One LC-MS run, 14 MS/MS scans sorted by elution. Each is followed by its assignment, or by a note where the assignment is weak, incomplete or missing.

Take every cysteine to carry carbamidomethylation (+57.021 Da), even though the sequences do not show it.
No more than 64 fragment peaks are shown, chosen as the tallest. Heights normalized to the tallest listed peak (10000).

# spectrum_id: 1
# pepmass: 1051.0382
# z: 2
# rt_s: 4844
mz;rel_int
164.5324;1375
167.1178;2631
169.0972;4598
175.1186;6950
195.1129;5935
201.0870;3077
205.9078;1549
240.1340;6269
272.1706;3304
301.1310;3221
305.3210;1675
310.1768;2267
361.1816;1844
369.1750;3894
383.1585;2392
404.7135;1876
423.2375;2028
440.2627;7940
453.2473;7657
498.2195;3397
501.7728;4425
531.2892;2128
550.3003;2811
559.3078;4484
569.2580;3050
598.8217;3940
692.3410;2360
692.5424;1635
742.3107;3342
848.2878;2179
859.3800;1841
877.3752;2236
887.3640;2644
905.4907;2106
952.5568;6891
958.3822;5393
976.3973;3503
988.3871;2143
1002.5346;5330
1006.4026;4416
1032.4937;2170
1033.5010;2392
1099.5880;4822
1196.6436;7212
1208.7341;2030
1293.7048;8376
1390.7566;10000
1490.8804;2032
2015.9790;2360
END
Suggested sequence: AAPAAEEAPPPPPPPAAEPPAR (confidence 90%)
PTMs: none; Theoretical neutral mass: 2100.0640 Da; Error: -1.0 ppm; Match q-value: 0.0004; Residues whose order the peaks leave open: A1-P3, A4-A8, P14-E18, P19-A21
Peak assignments: 175.12 [y(1)]; 440.26 [y(4)]; 905.49 [y(9)]; 1002.53 [y(10)]; 1099.59 [y(11)]; 550.30 [y(11)(2+)]; 1196.64 [y(12)]; 598.82 [y(12)(2+)]; 1293.70 [y(13)]; 1390.76 [y(14)]; 240.13 [b(3)]; 423.24 [y(4)-NH3]; 369.18 [int(PAAE)]; 498.22 [int(PAAEE)]; 531.29 [int(PPPPAA)]; 569.26 [int(PAAEEA)]

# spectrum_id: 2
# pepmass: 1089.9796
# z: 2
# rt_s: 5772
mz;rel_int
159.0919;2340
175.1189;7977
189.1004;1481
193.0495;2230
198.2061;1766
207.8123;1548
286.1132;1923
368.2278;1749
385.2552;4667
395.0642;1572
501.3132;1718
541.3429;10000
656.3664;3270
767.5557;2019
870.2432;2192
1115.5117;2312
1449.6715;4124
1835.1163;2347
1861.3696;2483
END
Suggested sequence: SGGGGGGGGWGGGYGATDDDGVPLR (confidence 90%)
PTMs: none; Theoretical neutral mass: 2177.9362 Da; Error: +3.9 ppm; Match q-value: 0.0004; Residues whose order the peaks leave open: S1-W10, G11-Y14, G15-D19, G21-V22, P23-L24
Peak assignments: 175.12 [y(1)]; 385.26 [y(3)]; 541.34 [y(5)]; 656.37 [y(6)]; 1115.51 [y(11)]; 1449.67 [y(15)]; 368.23 [y(3)-NH3]; 159.09 [imm. W]

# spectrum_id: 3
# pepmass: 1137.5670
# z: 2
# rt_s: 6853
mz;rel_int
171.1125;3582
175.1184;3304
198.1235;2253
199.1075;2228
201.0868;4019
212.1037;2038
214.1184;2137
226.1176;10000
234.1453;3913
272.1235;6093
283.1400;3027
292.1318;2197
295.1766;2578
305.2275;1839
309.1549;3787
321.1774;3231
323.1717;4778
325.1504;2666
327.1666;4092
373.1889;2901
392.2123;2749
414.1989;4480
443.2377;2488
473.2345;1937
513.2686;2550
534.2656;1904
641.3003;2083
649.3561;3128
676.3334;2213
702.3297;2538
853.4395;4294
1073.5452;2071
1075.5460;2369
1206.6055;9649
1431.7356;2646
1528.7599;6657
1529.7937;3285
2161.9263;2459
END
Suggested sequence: TPQFGGASPPGAPGGAAGFSGLASSK (confidence 90%)
PTMs: none; Theoretical neutral mass: 2273.1077 Da; Error: +5.2 ppm; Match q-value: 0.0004; Residues whose order the peaks leave open: T1-P2, F4-S8, P10-A12, P13-A17, G18-F19, S20-L22, S25-K26
Peak assignments: 234.15 [y(2)]; 321.18 [y(3)]; 392.21 [y(4)]; 649.36 [y(7)]; 853.44 [y(9)]; 1206.61 [y(14)]; 1431.74 [y(17)]; 1528.76 [y(18)]; 199.11 [b(2)]; 327.17 [b(3)]; 309.15 [b(3)-H2O]; 641.30 [b(7)-H2O]; 171.11 [a(2)]; 212.10 [int(PGG)]; 226.12 [int(PGA)]; 283.14 [int(GAPG)]; 292.13 [int(GFS)]; 323.17 [int(PPGA)]; 373.19 [int(PQF)]

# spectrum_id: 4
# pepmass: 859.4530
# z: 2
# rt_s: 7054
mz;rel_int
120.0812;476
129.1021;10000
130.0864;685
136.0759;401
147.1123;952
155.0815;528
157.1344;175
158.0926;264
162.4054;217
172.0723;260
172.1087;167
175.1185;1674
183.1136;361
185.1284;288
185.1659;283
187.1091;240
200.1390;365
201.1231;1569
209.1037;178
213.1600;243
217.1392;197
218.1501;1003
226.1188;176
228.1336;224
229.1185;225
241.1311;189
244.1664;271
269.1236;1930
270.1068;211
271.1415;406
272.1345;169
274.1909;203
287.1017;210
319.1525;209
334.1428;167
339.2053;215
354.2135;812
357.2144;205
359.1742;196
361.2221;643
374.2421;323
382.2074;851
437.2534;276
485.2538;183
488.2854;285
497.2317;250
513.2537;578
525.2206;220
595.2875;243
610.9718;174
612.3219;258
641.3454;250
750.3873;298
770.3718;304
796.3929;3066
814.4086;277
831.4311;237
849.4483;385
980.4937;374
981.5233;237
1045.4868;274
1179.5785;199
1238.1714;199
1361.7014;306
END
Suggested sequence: DIKPGNIMVFDNGVAK (confidence 99%)
PTMs: none; Theoretical neutral mass: 1716.8869 Da; Error: +2.7 ppm; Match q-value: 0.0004; Residues whose order the peaks leave open: D1-I2, P4-I7, F10-D11, G13-V14
Peak assignments: 147.11 [y(1)]; 218.15 [y(2)]; 374.24 [y(4)]; 488.29 [y(5)]; 750.39 [y(7)]; 849.45 [y(8)]; 980.49 [y(9)]; 1361.70 [y(13)]; 229.12 [b(2)]; 357.21 [b(3)]; 129.10 [y(1)-H2O]; 130.09 [y(1)-NH3]; 200.14 [y(2)-H2O]; 831.43 [y(8)-H2O]; 339.21 [b(3)-H2O]; 201.12 [a(2)]; 228.13 [int(GVA)]; 269.12 [int(PGN)]; 271.14 [int(NGV)]; 287.10 [int(DNG)]; 359.17 [int(NIM)]; 382.21 [int(PGNI)]; 513.25 [int(PGNIM)]; 612.32 [int(PGNIMV)]; 120.08 [imm. F]

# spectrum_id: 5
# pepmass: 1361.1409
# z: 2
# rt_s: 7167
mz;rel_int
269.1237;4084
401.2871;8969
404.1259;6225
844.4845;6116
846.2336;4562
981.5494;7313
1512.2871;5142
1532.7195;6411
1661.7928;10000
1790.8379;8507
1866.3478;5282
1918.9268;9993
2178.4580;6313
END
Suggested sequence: GTQCDQIKEEYECVHLSAGDLLR (confidence 90%)
PTMs: only the fixed ones; Theoretical neutral mass: 2720.2534 Da; Error: +5.1 ppm; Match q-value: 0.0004; Residues whose order the peaks leave open: G1-I7, E10-V14, L16-D20, L21-R23
Peak assignments: 401.29 [y(3)]; 844.48 [y(8)]; 981.55 [y(9)]; 1661.79 [y(14)]; 1790.84 [y(15)]; 1918.93 [y(16)]; 269.12 [b(3)-H2O]; 404.13 [int(QCD)]

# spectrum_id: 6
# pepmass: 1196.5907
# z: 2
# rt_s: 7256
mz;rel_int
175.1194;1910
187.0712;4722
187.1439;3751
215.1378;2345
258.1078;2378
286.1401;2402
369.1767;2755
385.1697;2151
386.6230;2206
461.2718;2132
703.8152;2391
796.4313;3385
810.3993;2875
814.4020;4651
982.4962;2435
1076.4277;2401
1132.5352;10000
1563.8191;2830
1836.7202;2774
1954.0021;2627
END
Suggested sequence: GEVTLEAEGSGPAVLTAGEYSGAVK (confidence 90%)
PTMs: none; Theoretical neutral mass: 2391.1805 Da; Error: -5.7 ppm; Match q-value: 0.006; Residues whose order the peaks leave open: G1-E2, T4-A17, G18-Y20, S21-K25
Peak assignments: 461.27 [y(5)]; 810.40 [y(8)]; 187.07 [b(2)]; 286.14 [b(3)]; 369.18 [b(4)-H2O]; 258.11 [int(AEG)]

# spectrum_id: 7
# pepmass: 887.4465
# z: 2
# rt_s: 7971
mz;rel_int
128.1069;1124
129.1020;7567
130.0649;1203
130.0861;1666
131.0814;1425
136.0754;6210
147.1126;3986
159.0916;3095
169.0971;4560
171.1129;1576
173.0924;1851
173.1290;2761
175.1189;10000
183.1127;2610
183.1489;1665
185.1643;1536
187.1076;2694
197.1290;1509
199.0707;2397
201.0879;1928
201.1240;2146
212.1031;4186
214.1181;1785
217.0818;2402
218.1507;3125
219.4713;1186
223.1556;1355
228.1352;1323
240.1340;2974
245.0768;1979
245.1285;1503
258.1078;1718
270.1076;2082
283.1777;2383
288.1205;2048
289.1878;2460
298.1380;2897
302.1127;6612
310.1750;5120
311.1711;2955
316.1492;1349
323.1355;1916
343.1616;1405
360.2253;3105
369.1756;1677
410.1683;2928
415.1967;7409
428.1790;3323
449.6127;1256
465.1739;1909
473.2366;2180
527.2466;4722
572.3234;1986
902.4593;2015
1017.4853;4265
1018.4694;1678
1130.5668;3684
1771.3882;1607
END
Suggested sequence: VSEAGTVIDEAEAAAAAAK (confidence 99%)
PTMs: none; Theoretical neutral mass: 1772.8792 Da; Error: -0.4 ppm; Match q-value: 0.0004; Residues whose order the peaks leave open: V1-S2, A4-V7, E10-A15
Peak assignments: 147.11 [y(1)]; 218.15 [y(2)]; 289.19 [y(3)]; 360.23 [y(4)]; 902.46 [y(10)]; 1017.49 [y(11)]; 1130.57 [y(12)]; 187.11 [b(2)]; 316.15 [b(3)]; 129.10 [y(1)-H2O]; 130.09 [y(1)-NH3]; 201.12 [y(2)-NH3]; 169.10 [b(2)-H2O]; 298.14 [b(3)-H2O]; 369.18 [b(4)-H2O]; 527.25 [b(6)-H2O]; 214.12 [int(AAA)]; 258.11 [int(EAG)]; 270.11 [int(SEA-H2O)]; 288.12 [int(SEA)]; 343.16 [int(AEAA)]

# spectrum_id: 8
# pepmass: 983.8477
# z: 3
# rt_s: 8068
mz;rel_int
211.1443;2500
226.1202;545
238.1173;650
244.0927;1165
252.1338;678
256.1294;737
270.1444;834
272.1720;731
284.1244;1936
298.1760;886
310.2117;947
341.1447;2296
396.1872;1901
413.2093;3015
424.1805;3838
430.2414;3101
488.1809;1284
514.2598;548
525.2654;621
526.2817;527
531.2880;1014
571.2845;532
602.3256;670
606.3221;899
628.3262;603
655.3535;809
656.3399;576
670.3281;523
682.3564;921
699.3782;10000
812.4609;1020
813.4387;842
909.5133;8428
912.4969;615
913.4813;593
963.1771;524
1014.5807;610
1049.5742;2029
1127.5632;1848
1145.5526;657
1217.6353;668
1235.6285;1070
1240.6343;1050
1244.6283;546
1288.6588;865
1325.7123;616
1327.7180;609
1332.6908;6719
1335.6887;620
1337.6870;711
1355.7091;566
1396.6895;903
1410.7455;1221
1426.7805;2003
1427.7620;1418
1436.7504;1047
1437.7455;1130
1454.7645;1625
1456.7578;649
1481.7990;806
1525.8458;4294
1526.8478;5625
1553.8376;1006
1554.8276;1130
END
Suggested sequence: VPISDIMRPGSSLTVPGEGM(ox)PLPATPSAR (confidence 90%)
PTMs: oxidation on M20; Theoretical neutral mass: 2948.5100 Da; Error: +3.8 ppm; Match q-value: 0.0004; Residues whose order the peaks leave open: V1-I3, S4-R8, P9-S12, L13-T14, P16-M20, P26-R29
Peak assignments: 430.24 [y(4)]; 531.29 [y(5)]; 602.33 [y(6)]; 699.38 [y(7)]; 812.46 [y(8)]; 909.51 [y(9)]; 1396.69 [y(14)]; 310.21 [b(3)]; 912.50 [b(8)]; 1240.63 [b(12)]; 1454.76 [b(14)]; 1553.84 [b(15)]; 413.21 [y(4)-NH3]; 514.26 [y(5)-NH3]; 682.36 [y(7)-NH3]; 1049.57 [y(11)-CH4SO]; 1332.69 [y(14)-CH4SO]; 1436.75 [b(14)-H2O]; 1437.75 [b(14)-NH3]; 1426.78 [a(14)]; 1525.85 [a(15)]; 238.12 [int(PSA-H2O)]; 244.09 [int(GEG)]; 252.13 [int(PAT-H2O)]; 256.13 [int(PSA)]; 270.14 [int(PAT)]; 284.12 [int(PGE)]; 298.18 [int(PIS)]; 341.14 [int(PGEG)]; 488.18 [int(PGEGM(ox))]; 525.27 [int(PATPSA)]; 1526.85 [a(15) iso1]; 1554.83 [b(15) iso1]

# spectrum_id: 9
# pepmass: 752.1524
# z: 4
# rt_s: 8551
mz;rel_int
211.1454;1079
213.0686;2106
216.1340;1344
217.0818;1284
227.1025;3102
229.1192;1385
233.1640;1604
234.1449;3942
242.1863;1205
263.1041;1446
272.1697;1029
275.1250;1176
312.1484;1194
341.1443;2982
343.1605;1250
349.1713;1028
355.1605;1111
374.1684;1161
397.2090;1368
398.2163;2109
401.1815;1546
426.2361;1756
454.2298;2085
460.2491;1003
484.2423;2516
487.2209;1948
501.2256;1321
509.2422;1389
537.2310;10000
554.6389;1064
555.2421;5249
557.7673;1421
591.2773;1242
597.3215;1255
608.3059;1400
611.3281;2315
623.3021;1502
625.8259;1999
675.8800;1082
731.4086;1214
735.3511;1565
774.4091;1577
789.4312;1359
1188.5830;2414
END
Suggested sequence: DLKPENILLHHTGHVLLTDFDLSYSK (confidence 60%); alternatively other (confidence 40%)
Peak assignments: 234.14 [y(2)]; 397.21 [y(3)]; 484.24 [y(4)]; 597.32 [y(5)]; 1188.58 [y(10)]; 229.12 [b(2)]; 216.13 [y(2)-H2O]

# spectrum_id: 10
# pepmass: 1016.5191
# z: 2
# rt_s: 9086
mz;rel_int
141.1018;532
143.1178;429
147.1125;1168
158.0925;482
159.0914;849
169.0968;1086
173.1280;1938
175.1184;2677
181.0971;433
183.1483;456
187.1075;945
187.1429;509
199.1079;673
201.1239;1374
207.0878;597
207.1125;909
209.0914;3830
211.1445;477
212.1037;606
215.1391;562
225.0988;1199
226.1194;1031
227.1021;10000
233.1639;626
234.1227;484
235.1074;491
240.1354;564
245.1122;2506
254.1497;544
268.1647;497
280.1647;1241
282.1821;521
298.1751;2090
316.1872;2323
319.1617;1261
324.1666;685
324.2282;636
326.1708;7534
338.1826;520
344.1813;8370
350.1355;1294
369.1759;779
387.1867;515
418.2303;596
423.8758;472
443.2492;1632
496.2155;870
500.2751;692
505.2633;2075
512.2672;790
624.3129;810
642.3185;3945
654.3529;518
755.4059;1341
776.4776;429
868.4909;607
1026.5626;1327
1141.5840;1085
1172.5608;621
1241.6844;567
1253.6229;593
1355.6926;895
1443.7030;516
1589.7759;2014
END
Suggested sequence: (ac)-TTVVSFDVDGTLIHSVGDK (confidence 99%)
PTMs: acetylation on the N-terminus; Theoretical neutral mass: 2031.0161 Da; Error: +3.7 ppm; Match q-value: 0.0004; Residues whose order the peaks leave open: T1-T2, S5-F6, D7-V8, G10-T11, G17-D18
Peak assignments: 147.11 [y(1)]; 319.16 [y(3)]; 418.23 [y(4)]; 505.26 [y(5)]; 642.32 [y(6)]; 755.41 [y(7)]; 868.49 [y(8)]; 1026.56 [y(10)]; 1141.58 [y(11)]; 1355.69 [y(13)]; 1589.78 [y(15)]; 245.11 [b(2)]; 344.18 [b(3)]; 443.25 [b(4)]; 624.31 [y(6)-H2O]; 227.10 [b(2)-H2O]; 326.17 [b(3)-H2O]; 512.27 [b(5)-H2O]; 316.19 [a(3)]; 169.10 [int(VS-H2O)]; 173.13 [int(TV-CO)]; 187.11 [int(VS)]; 187.14 [int(TL-CO)]; 201.12 [int(TV)]; 207.09 [int(HS-H2O)]; 207.11 [int(SF-CO)]; 215.14 [int(TL)]; 225.10 [int(HS)]; 235.11 [int(SF)]; 324.17 [int(HSV)]; 338.18 [int(IHS)]; 350.14 [int(SFD)]; 387.19 [int(DGTL)]

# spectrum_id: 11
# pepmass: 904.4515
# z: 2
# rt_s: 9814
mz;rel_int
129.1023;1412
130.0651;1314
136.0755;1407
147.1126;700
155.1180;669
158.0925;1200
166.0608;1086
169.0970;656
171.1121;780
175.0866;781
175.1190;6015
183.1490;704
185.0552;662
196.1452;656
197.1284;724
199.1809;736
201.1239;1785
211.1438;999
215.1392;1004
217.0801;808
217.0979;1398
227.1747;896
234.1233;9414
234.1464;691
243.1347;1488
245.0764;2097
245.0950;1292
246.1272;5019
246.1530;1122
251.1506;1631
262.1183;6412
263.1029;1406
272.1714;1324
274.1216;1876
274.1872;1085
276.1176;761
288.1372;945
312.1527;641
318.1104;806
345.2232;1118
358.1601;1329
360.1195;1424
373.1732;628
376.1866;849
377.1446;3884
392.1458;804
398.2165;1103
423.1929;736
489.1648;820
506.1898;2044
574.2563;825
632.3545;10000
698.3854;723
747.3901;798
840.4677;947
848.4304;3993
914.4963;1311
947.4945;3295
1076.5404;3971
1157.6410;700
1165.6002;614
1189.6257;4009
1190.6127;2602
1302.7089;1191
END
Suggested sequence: NFDEILEVTDGVMVAR (confidence 99%)
PTMs: none; Theoretical neutral mass: 1806.8822 Da; Error: +3.5 ppm; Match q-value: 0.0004; Residues whose order the peaks leave open: N1-F2, T9-D10, G11-M13
Peak assignments: 175.12 [y(1)]; 246.15 [y(2)]; 345.22 [y(3)]; 632.35 [y(6)]; 848.43 [y(8)]; 947.49 [y(9)]; 1076.54 [y(10)]; 1189.63 [y(11)]; 1302.71 [y(12)]; 262.12 [b(2)]; 377.14 [b(3)]; 506.19 [b(4)]; 158.09 [y(1)-NH3]; 245.10 [b(2)-NH3]; 360.12 [b(3)-NH3]; 489.16 [b(4)-NH3]; 234.12 [a(2)]; 171.11 [int(VA)]; 199.18 [int(IL-CO)]; 201.12 [int(VT)]; 215.14 [int(EI-CO)]; 217.08 [int(TD)]; 227.17 [int(IL)]; 243.13 [int(EI)]; 245.08 [int(DE)]; 263.10 [int(FD)]; 288.14 [int(GVM)]; 358.16 [int(DEI)]; 373.17 [int(VTDG)]; 392.15 [int(FDE)]

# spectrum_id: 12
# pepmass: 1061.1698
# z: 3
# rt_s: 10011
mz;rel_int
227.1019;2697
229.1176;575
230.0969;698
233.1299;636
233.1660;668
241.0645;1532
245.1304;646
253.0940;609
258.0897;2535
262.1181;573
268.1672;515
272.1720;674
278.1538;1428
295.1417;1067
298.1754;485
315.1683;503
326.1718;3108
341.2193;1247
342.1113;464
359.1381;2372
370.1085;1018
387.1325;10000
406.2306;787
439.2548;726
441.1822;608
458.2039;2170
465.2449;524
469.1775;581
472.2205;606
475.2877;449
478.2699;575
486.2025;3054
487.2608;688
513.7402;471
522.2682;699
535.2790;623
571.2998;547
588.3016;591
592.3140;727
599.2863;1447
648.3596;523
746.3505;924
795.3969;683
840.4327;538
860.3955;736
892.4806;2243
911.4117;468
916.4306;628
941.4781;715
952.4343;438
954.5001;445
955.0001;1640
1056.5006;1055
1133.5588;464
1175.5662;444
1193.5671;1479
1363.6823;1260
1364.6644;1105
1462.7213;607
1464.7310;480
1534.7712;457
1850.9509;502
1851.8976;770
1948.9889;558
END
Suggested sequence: CPEVLFNPNM(ox)IGMEAVGIHDTTFNSIMK (confidence 55%); alternatively CPEVLFNPNMIGM(ox)EAVGIHDTTFNSIMK (confidence 45%)
The doubt is over which residue is modified.
Peak assignments, taking the likeliest candidate: 278.15 [y(2)]; 478.27 [y(4)]; 592.31 [y(5)]; 840.43 [y(7)]; 941.48 [y(8)]; 1056.50 [y(9)]; 1193.57 [y(10)]; 1363.68 [y(12)]; 1462.72 [y(13)]; 258.09 [b(2)]; 387.13 [b(3)]; 486.20 [b(4)]; 599.29 [b(5)]; 746.35 [b(6)]; 860.40 [b(7)]; 1175.57 [y(10)-H2O]; 230.10 [a(2)]; 359.14 [a(3)]; 458.20 [a(4)]; 227.10 [int(PE)]; 229.12 [int(EV)]; 245.13 [int(IM)]; 253.09 [int(HD)]; 262.12 [int(FN)]; 315.17 [int(NSI)]; 326.17 [int(PEV)]; 341.22 [int(AVGI)]; 439.25 [int(PEVL)]; 472.22 [int(PNM(ox)I)]

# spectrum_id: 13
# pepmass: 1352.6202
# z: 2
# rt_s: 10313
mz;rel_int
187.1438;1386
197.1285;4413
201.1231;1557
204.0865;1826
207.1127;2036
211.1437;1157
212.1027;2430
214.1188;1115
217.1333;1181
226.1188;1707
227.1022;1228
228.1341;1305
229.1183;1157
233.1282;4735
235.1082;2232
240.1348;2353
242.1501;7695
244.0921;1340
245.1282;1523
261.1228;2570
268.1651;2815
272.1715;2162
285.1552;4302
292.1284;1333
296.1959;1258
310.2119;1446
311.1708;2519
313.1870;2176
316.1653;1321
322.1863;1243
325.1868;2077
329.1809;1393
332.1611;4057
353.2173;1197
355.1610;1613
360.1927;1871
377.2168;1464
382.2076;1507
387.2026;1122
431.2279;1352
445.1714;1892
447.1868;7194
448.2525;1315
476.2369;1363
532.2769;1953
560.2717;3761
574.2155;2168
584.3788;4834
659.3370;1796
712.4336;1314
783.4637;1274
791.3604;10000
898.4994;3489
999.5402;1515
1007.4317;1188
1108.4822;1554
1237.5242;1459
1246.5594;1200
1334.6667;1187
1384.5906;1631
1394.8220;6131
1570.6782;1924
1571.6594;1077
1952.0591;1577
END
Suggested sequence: GLAYAPYADLVWFETSEPSMEEAK (confidence 90%)
PTMs: none; Theoretical neutral mass: 2703.2414 Da; Error: -5.8 ppm; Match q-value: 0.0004; Residues whose order the peaks leave open: G1-A3, Y4-V11, S16-E17, P18-M20, E21-K24
Peak assignments: 476.24 [y(4)]; 791.36 [y(7)]; 1007.43 [y(9)]; 1108.48 [y(10)]; 1237.52 [y(11)]; 1384.59 [y(12)]; 1570.68 [y(13)]; 242.15 [b(3)]; 201.12 [y(2)-NH3]; 329.18 [y(3)-H2O]; 387.20 [b(4)-H2O]; 332.16 [int(YAP)]; 447.19 [int(PYAD)]; 560.27 [int(PYADL)]; 574.22 [int(PSMEE)]; 659.34 [int(PYADLV)]

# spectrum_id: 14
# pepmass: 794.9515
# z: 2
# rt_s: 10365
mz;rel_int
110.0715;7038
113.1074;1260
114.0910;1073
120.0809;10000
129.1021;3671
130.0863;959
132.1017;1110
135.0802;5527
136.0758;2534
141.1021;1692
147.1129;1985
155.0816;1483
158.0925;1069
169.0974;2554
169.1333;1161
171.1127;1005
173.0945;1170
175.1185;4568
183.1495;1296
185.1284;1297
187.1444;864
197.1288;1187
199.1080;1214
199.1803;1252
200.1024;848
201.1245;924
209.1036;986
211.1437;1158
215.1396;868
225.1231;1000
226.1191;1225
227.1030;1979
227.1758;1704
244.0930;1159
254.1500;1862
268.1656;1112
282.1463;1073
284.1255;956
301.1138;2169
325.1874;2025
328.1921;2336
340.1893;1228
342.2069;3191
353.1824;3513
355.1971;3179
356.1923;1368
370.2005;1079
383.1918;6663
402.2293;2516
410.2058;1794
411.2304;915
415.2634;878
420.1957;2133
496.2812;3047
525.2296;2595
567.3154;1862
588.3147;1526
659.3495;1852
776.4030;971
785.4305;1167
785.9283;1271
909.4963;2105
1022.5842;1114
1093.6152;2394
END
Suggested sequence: (pyro)-QSALLALLHAAAAAER (confidence 90%)
PTMs: cyclisation to pyroglutamate on the N-terminus; Theoretical neutral mass: 1587.8733 Da; Error: +9.5 ppm; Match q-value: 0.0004; Residues whose order the peaks leave open: Q1-L4, L8-H9, A11-E15
Peak assignments: 175.12 [y(1)]; 588.31 [y(6)]; 659.35 [y(7)]; 909.50 [y(9)]; 1022.58 [y(10)]; 1093.62 [y(11)]; 383.19 [b(4)]; 496.28 [b(5)]; 567.32 [b(6)]; 158.09 [y(1)-NH3]; 355.20 [a(4)]; 785.93 [parent-H2O(2+)]; 110.07 [imm. H]

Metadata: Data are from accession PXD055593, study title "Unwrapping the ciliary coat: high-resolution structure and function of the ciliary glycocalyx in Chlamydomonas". Species of origin: Chlamydomonas reinhardtii. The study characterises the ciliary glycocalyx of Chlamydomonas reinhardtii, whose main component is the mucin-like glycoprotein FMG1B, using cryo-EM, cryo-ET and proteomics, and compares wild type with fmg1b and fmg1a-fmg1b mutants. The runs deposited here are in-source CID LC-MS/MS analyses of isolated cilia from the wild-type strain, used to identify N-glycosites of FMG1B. The sample: strain: M32; genotype: wild type; material: isolated cilia. Protein cleavage by trypsin. Note that the data were acquired on Q Exactive HF with HCD fragmentation.